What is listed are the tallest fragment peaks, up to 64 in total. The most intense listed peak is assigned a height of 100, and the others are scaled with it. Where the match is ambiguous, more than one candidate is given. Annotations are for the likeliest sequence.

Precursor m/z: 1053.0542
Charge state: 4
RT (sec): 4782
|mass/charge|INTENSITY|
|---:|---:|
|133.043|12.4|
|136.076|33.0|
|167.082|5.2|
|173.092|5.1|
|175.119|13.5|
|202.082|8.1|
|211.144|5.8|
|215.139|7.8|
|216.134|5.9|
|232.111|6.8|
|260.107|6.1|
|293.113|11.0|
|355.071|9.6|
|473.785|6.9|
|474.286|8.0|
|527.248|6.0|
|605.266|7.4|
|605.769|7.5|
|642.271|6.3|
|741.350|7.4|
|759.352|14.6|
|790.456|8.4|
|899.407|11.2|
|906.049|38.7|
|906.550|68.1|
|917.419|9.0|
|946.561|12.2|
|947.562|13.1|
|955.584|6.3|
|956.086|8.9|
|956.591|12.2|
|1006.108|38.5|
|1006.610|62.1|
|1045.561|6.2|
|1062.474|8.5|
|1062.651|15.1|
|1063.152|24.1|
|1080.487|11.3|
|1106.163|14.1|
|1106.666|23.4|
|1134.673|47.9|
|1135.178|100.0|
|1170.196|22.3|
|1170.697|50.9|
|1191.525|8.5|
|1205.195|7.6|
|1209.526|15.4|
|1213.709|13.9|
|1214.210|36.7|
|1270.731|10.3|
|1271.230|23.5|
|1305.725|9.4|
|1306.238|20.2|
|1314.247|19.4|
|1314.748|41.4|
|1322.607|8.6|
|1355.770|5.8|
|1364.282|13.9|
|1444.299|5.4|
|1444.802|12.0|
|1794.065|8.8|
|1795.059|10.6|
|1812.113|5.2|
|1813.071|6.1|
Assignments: y1 = 175.12 | y8 = 790.46 | y9 = 946.56 | y9^2 = 473.79 | y17^2 = 906.05 | y18^2 = 955.58 | y19^2 = 1006.11 | y20^2 = 1062.65 | y21^2 = 1106.16 | y22^2 = 1134.67 | y23^2 = 1170.20 | y24^2 = 1213.71 | y25^2 = 1270.73 | y26^2 = 1314.25 | b7 = 759.35 | b9 = 917.42 | b10 = 1080.49 | b11 = 1209.53 | b11^2 = 605.27 | b12 = 1322.61 | y17-NH3 = 1794.07 | y24-NH3^2 = 1205.20 | y26-NH3^2 = 1305.73 | b5-H2O = 527.25 | b6-H2O = 642.27 | b9-H2O = 899.41 | b10-H2O = 1062.47 | b11-H2O = 1191.53 | a2 = 173.09 | int. SN = 202.08 | int. PI = 211.14 | int. IT = 215.14 | int. SK = 216.13 | int. C(cam)V-CO = 232.11 | int. C(cam)V = 260.11 | int. YE = 293.11 | immonium C(cam) = 133.04 | immonium Y = 136.08 | y9^2 M+1 = 474.29 | b11^2 M+1 = 605.77 | y17^2 M+1 = 906.55 | y9 M+1 = 947.56 | y18^2 M+1 = 956.09 | y18^2 M+2 = 956.59 | y19^2 M+1 = 1006.61 | y20^2 M+1 = 1063.15 | y21^2 M+1 = 1106.67 | y22^2 M+1 = 1135.18 | y23^2 M+1 = 1170.70 | y24^2 M+1 = 1214.21 | y25^2 M+1 = 1271.23 | y26-NH3^2 M+1 = 1306.24 | y26^2 M+1 = 1314.75 | y17-NH3 M+1 = 1795.06
Candidates, best first:
* EASKEDVGTYELC(cam)VSNSAGSITVPITIIVLDRPGPPGPIR via the M+1 peak: 0.85
* EASKEDVGTYELC(cam)VSN(deam)SAGSITVPITIIVLDRPGPPGPIR: 0.05
Modified residues: carbamidomethylation on C13
Intensity explained: 93%
Observed mass: 4208.188 Da (M+1 peak)

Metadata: The material is from Homo sapiens. Recorded for this sample: clinical group: histologically normal; time: fetal; material: heart; extract: SDS-PAGE gel protein fractionation; method: gel fractionation, LTQ Orbitrap Velos; fraction: 08. The sample was digested using trypsin. Fragmentation type: HCD.